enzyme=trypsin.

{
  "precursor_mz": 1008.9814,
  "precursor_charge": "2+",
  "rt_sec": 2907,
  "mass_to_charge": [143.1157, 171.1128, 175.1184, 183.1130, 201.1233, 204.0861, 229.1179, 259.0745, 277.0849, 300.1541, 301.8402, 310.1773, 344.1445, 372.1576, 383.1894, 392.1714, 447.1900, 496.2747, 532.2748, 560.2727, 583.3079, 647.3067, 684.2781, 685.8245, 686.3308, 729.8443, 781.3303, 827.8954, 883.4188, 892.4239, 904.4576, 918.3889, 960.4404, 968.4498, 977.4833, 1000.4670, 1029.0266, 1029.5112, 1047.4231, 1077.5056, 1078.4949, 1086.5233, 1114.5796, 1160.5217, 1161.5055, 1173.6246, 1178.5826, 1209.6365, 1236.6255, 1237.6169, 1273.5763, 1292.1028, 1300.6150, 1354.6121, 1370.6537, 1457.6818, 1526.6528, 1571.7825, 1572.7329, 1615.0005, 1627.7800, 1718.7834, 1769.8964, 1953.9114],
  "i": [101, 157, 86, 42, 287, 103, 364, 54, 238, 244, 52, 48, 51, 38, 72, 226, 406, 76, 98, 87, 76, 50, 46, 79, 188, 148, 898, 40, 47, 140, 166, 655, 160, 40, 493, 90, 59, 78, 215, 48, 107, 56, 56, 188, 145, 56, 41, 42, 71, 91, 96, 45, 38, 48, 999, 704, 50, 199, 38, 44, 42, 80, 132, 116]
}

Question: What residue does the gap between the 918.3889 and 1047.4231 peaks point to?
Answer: The interval measures 129.0342 and matches glutamate (E), residue mass 129.0426.

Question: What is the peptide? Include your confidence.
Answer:
* AVEM(+15.99)ISPLLEHPYEGC(+57.02)R (prob. 99%)

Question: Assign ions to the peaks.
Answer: 1370.6537 is y11; 781.3303 is y6; 1457.6818 is y12; 918.3889 is y7; 447.1900 is b4; 229.1179 is VE internal; 201.1233 is IS internal; 300.1541 is b3; 277.0849 is EM(+15.99) internal; 392.1714 is y3; 1047.4231 is y8; 1160.5217 is y9; 171.1128 is b2; 143.1157 is a2; 1000.4670 is parent-NH3^2+; 560.2727 is b5; 175.1184 is y1; 685.8245 is y11^2+; 496.2747 is b5-CH4SO; 583.3079 is b6-CH4SO; 383.1894 is b4-CH4SO; 1236.6255 is b11; 259.0745 is EM(+15.99)-H2O internal; 647.3067 is b6; 684.2781 is y5; 183.1130 is IS-H2O internal

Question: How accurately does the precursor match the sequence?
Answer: Expected m/z 1008.9795; deviation +1.9 ppm.

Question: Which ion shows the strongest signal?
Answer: The signal at m/z 1370.6537 is annotated y11: the last 11 residues (PLLEHPYEGCR), charge 1+.